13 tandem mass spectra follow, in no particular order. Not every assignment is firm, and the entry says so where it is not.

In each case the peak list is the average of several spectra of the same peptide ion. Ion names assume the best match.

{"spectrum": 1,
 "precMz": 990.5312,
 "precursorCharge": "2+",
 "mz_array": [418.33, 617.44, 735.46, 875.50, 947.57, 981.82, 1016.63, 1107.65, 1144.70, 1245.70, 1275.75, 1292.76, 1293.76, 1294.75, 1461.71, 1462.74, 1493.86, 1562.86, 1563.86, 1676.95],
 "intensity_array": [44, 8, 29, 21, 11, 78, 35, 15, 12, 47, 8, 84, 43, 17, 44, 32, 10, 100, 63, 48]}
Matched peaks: 418.33 [b1], 617.44 [y5], 735.46 [b4], 947.57 [b6-17], 981.82 [p-18^2+], 1016.63 [y10], 1144.70 [y11], 1245.70 [y12], 1275.75 [b10-17], 1292.76 [b10], 1293.76 [b10 13C], 1461.71 [y14], 1462.74 [y14 13C], 1562.86 [y15], 1563.86 [y15 13C]
Best hit: [iTRAQ8plex]-LTSETQAAADAELISR - 0.90
Modified residues: an iTRAQ 8-plex tag on the N-terminus
Species: Arabidopsis thaliana

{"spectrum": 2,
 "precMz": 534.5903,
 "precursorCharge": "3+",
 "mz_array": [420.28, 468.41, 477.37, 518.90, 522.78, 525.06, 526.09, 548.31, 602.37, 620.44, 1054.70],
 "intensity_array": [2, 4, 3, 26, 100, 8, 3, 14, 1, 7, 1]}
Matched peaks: 420.28 [b1], 468.41 [b6-18^2+], 477.37 [b6^2+], 518.90 [b7-18^2+], 548.31 [y4 or y9^2+], 620.44 [b3], 1054.70 [b7]
Best hit: [iTRAQ8plex]-DSIMDSTVNC[Carbamidomethyl]R - 0.90
Modified residues: an iTRAQ 8-plex tag on the N-terminus and carbamidomethylation on C10
Species: Arabidopsis thaliana

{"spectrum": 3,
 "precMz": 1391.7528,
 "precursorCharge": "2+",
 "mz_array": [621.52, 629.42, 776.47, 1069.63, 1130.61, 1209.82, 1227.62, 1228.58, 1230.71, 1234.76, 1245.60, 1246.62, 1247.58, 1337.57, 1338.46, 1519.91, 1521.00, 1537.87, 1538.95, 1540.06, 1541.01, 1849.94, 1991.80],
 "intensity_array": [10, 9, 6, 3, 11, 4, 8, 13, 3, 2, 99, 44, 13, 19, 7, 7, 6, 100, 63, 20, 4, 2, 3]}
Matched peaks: 621.52 [y3], 1130.61 [b8], 1209.82 [y8], 1227.62 [b9-18], 1228.58 [b9-17], 1245.60 [b9], 1246.62 [b9 13C], 1519.91 [y12-18], 1537.87 [y12], 1538.95 [y12 13C]
Best hit: [iTRAQ8plex]-HADFPGSNN[Deamidated]GTGLFQTIVGLK[iTRAQ8plex] - 0.60

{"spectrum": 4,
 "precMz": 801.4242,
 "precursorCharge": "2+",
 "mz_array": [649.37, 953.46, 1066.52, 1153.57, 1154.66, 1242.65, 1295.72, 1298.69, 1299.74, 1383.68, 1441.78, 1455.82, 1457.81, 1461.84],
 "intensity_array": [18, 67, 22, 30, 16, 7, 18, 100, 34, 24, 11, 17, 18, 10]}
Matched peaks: 649.37 [b4], 953.46 [y7], 1066.52 [y8], 1153.57 [y9], 1154.66 [y9 13C]
Best hit: [iTRAQ8plex]-GSSIWYGC[Carbamidomethyl]VLR - 0.90
Modified residues: an iTRAQ 8-plex tag on the N-terminus and carbamidomethylation on C8

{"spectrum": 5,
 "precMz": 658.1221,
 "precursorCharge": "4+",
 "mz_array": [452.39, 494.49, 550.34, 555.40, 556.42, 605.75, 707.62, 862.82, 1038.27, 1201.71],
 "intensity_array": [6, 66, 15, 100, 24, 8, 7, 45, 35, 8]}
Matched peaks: 494.49 [y6^2+], 550.34 [b2], 555.40 [y5], 556.42 [y5 13C], 862.82 [y12^2+], 1038.27 [b12^2+]
Best hit: [iTRAQ8plex]-MNLNEYMVTLEK[iTRAQ8plex]PLGIR - 0.90
Modified residues: an iTRAQ 8-plex tag on the N-terminus and an iTRAQ 8-plex tag on K12
Species: Arabidopsis thaliana

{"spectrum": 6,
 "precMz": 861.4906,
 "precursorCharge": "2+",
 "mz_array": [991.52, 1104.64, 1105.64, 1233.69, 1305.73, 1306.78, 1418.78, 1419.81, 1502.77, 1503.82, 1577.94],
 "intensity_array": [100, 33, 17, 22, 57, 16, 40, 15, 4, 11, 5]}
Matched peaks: 991.52 [y9], 1104.64 [y10], 1105.64 [y10 13C], 1233.69 [y11]
Best hit: [iTRAQ8plex]-IAQ[Deamidated]IPVSEAYLGR - 0.90
Modified residues: an iTRAQ 8-plex tag on the N-terminus and deamidation on Q3
Species: Arabidopsis thaliana

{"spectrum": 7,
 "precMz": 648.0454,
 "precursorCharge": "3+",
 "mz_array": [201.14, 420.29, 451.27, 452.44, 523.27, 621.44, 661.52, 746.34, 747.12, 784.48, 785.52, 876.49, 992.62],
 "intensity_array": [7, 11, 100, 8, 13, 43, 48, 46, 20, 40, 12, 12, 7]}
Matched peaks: 451.27 [y1], 452.44 [y1 13C], 523.27 [b8^2+], 621.44 [y3], 661.52 [b10^2+], 746.34 [b12^2+], 784.48 [y4], 785.52 [y4 13C]
Best hit: [iTRAQ8plex]-AADNIAANLYAVK[iTRAQ8plex] - 0.90
Modified residues: an iTRAQ 8-plex tag on the N-terminus and an iTRAQ 8-plex tag on K13
Species: Arabidopsis thaliana

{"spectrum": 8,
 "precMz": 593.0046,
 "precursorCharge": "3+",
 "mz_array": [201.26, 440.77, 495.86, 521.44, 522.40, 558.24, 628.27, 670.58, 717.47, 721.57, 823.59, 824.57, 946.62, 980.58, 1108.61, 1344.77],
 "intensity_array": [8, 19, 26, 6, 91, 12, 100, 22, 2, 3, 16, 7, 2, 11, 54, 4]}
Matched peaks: 522.40 [y2], 628.27 [b8^2+], 823.59 [b4], 824.57 [b4 13C], 1108.61 [b7]
Best hit: [iTRAQ8plex]-FEELGVEFAK[iTRAQ8plex] - 0.90
Modified residues: an iTRAQ 8-plex tag on the N-terminus and an iTRAQ 8-plex tag on K10
Species: Arabidopsis thaliana

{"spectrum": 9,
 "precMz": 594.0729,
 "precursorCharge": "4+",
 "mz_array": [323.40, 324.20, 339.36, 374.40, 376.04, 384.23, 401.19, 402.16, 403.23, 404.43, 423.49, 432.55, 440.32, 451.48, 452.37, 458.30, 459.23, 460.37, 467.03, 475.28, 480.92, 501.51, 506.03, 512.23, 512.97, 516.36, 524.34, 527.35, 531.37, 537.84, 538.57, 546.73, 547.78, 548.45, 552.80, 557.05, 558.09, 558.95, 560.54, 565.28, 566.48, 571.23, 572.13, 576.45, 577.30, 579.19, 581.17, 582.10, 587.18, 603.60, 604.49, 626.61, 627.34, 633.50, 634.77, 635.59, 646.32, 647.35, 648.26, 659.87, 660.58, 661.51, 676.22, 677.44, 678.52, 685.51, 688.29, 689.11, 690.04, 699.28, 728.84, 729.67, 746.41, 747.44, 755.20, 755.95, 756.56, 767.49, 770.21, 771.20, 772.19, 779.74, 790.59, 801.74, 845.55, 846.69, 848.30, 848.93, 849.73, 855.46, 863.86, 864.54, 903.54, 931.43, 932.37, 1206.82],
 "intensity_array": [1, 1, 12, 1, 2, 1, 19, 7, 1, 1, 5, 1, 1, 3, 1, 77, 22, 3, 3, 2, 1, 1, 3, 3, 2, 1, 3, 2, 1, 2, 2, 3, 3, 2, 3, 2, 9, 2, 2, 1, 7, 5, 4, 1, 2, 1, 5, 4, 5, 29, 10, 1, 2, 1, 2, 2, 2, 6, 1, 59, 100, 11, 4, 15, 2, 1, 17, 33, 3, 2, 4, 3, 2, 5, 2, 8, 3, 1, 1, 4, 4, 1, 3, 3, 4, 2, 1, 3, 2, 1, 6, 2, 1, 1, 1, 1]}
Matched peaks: 339.36 [y3^2+], 451.48 [y1], 635.59 [b8^2+], 647.35 [b3], 648.26 [b3 13C], 677.44 [y3], 678.52 [y3 13C], 755.95 [b10^2+], 790.59 [y10^2+], 845.55 [y4-18], 846.69 [y4-18 13C], 848.93 [b11^2+]
Best hit: [iTRAQ8plex]-QDVFNDFVQLWPEK[iTRAQ8plex] - 0.99
Modified residues: an iTRAQ 8-plex tag on the N-terminus and an iTRAQ 8-plex tag on K14
Species: Arabidopsis thaliana

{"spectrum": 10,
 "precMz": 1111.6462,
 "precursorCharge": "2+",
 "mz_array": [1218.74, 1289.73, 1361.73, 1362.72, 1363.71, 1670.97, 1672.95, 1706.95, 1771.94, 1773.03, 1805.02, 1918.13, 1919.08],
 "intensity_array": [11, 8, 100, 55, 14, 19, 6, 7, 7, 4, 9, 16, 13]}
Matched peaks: 1218.74 [y8], 1289.73 [y9], 1361.73 [b10], 1362.72 [b10 13C], 1670.97 [b13], 1771.94 [b14], 1773.03 [b14 13C], 1805.02 [y14]
Best hit: [iTRAQ8plex]-LVVDTTANQDPLVTK[iTRAQ8plex] - 0.90
Modified residues: an iTRAQ 8-plex tag on the N-terminus and an iTRAQ 8-plex tag on K15
Species: Arabidopsis thaliana

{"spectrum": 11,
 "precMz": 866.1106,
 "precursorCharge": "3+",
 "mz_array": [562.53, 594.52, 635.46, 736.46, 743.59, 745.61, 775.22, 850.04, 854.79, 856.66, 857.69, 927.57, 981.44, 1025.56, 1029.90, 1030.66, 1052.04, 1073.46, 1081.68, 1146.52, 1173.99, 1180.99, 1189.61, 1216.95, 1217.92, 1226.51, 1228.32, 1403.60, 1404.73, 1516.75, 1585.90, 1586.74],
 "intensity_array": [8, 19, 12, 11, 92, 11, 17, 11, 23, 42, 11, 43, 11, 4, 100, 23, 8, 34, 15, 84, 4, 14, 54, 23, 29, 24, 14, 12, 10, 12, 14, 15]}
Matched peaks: 562.53 [y2-18], 594.52 [b8^2+], 635.46 [b3], 736.46 [b4], 743.59 [y3], 856.66 [y4], 857.69 [y4 13C], 927.57 [b14^2+], 981.44 [y14^2+], 1073.46 [b16^2+], 1403.60 [b10], 1404.73 [b10 13C], 1516.75 [b11], 1585.90 [b12-18]
Best hit: [iTRAQ8plex]-C[Carbamidomethyl]GLTSSNYSELSHLYEK[iTRAQ8plex] - 0.90
Modified residues: an iTRAQ 8-plex tag on the N-terminus, carbamidomethylation on C1 and an iTRAQ 8-plex tag on K17
Species: Arabidopsis thaliana

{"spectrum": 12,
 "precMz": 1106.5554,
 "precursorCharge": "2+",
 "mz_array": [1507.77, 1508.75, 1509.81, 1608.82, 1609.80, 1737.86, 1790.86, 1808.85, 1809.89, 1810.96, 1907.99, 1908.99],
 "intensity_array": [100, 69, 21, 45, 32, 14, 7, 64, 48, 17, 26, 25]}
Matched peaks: 1507.77 [y13], 1508.75 [y13 13C], 1608.82 [y14], 1609.80 [y14 13C], 1737.86 [y15], 1790.86 [y16-18], 1808.85 [y16], 1809.89 [y16 13C]
Best hit: [iTRAQ8plex]-VAETPQESAEEIQSYAR - 0.90
Modified residues: an iTRAQ 8-plex tag on the N-terminus
Species: Arabidopsis thaliana

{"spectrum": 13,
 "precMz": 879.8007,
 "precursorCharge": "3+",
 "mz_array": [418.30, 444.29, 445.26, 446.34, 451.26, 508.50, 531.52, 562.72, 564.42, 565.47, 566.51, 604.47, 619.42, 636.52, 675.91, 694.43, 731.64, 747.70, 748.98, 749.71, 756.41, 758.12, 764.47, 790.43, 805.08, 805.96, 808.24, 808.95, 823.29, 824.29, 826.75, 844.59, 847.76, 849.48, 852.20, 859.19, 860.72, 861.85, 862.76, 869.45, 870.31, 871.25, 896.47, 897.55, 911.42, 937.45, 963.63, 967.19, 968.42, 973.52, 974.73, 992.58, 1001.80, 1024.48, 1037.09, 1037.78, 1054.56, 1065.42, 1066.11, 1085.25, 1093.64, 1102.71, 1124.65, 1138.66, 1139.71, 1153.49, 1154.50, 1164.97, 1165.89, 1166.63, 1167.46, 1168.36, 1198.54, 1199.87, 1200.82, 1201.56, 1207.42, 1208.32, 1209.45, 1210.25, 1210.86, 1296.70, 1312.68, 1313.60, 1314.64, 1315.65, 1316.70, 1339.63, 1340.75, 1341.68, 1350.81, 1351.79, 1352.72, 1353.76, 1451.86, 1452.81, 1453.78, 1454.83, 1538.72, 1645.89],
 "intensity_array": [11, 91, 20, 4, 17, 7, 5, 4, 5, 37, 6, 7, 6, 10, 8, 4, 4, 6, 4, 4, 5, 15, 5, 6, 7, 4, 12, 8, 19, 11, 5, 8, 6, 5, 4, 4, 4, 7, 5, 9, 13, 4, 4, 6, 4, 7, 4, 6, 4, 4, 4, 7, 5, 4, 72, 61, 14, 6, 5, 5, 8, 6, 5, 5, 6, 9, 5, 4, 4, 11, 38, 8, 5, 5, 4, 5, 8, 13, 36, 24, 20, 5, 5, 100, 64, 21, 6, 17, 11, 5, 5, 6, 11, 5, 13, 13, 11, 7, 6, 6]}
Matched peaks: 418.30 [b1], 451.26 [y1], 531.52 [b2], 565.47 [y3], 566.51 [y3 13C], 636.52 [y4], 694.43 [b3], 758.12 [b10-18^2+], 764.47 [y5], 823.29 [b4 or b11^2+], 937.45 [b13^2+], 1037.09 [b15^2+], 1054.56 [b6], 1339.63 [y10], 1340.75 [y10 13C], 1645.89 [b11]
Best hit: [iTRAQ8plex]-LLYEC[Carbamidomethyl]APM[Oxidation]SFIVEQAGGK[iTRAQ8plex] - 0.90
Modified residues: an iTRAQ 8-plex tag on the N-terminus, carbamidomethylation on C5, oxidation on M8 and an iTRAQ 8-plex tag on K18
Species: Arabidopsis thaliana

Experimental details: Material from Arabidopsis thaliana was analysed. Frag. method: CID. Low-resolution MS/MS; allow 0.5 m/z on fragment masses.